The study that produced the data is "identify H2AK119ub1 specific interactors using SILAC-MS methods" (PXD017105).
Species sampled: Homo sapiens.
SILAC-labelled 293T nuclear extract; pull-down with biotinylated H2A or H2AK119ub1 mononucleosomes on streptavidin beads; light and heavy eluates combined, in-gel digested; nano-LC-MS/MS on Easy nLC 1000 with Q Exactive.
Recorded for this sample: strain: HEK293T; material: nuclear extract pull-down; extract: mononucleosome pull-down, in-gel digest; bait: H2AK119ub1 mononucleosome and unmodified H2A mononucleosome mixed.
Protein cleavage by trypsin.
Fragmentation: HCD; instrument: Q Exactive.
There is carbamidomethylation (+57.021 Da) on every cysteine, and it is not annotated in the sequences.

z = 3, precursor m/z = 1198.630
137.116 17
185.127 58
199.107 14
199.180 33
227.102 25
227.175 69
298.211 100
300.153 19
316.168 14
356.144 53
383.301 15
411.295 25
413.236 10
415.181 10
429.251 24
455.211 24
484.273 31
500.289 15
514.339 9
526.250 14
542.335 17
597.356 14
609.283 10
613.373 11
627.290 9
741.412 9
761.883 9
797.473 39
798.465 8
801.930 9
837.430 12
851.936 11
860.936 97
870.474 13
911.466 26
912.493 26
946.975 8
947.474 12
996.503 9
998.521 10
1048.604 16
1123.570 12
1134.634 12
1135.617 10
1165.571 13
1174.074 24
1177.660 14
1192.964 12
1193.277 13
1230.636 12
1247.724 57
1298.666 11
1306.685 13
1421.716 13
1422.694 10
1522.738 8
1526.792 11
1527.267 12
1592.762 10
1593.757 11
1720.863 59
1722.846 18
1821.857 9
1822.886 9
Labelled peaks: 185.127 y1 +R(+10), 300.153 y2 +D, 413.236 y3 +I, 484.273 y4 +A, 597.356 y5 +I, 797.473 y7 +SL, 912.493 y8 +D, 1048.604 y9 +K(+8), 1177.660 y10 +E, 1306.685 y11 +E, 1421.716 y12 +D, 761.883 y13++ +T, 1720.863 y15 +PT, 860.936 y15++, 911.466 y16++ +T, 946.975 y17++ +A, 996.503 y18++ +V, 1174.074 y21++ +PEE, 1230.636 y22++ +L, 1298.666 y23++ +K(+8), 1526.792 y27++, 227.175 b2 +LL, 298.211 b3 +A, 411.295 b4 +L, 542.335 b5 +M, 613.373 b6 +A, 870.474 b8 +QE, 998.521 b9 +Q, 1134.634 b10 +K(+8), 1247.724 b11 +L, 801.930 b14++ +PEE, 851.936 y15-H2O++, 1165.571 y21-NH3++, 199.180 a2, 383.301 a4, 514.339 a5, 1192.964 precursor-NH3+++, 199.107 int. TP, 227.102 int. PE, 316.168 int. ALM, 356.144 int. PEE, 415.181 int. PTTD, 429.251 int. LALM, 455.211 int. PEEV, 526.250 int. PEEVA, 947.474 y17++ 13C
Candidate: LLALMAQEQK(+8)LPEEVATPTTDEEK(+8)DSLIAIDR(+10)
Estimated confidence: confident
Calculated mass: 3592.8756 Da; Share of listed intensity explained: 85%; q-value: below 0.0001; Source protein: DNA-directed RNA polymerase I subunit RPA1 (POLR1A, O95602); Location: 341-372; Measured neutral mass: 3592.868 Da; Residues the ladder does not order: Q7-E8, P12-E14, P18-T19, S26-L27